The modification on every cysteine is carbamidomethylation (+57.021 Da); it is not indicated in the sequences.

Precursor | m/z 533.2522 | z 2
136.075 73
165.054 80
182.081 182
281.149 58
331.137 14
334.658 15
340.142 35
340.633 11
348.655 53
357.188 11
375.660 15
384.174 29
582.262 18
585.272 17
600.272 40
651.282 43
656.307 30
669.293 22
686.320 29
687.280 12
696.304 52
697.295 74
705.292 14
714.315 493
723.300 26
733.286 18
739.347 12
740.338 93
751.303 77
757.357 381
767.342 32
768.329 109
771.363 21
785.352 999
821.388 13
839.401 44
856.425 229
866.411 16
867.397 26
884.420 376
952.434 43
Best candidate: EARENNAVY
Posterior probability: 0.99
Explained intensity: 83% | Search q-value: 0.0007 | From protein: Adapter SH3BGRL (SH3BGRL, O75368) | Residues: 84-92 | Order not shown by the fragments: E1-R3, E4-N5
Peak labels:
- imm(Y), 136.08
- y1, 182.08
- y2, 281.15
- b6-H2O++, 348.66
- b3, 357.19
- b7-H2O++, 384.17
- b5-H2O, 582.26
- b5, 600.27
- a6, 686.32
- b6-H2O, 696.30
- b6-NH3, 697.30
- b6, 714.32
- a7, 757.36
- b7-H2O, 767.34
- b7-NH3, 768.33
- b7, 785.35
- a8, 856.43
- b8-H2O, 866.41
- b8-NH3, 867.40
- b8, 884.42

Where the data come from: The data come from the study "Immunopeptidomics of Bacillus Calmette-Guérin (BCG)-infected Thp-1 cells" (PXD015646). Sample details: organism: Homo sapiens infected with Mycobacterium bovis BCG; strain: THP-1; material: macrophage-like cells (PMA-differentiated); treatment: infection with BCG-GFP; extract: HLA class I-bound peptides (W6/32 immunoprecipitation); fraction: pooled odd HPLC fractions. No protease was used to prepare these peptides. Analysis was carried out on Orbitrap Fusion Lumos.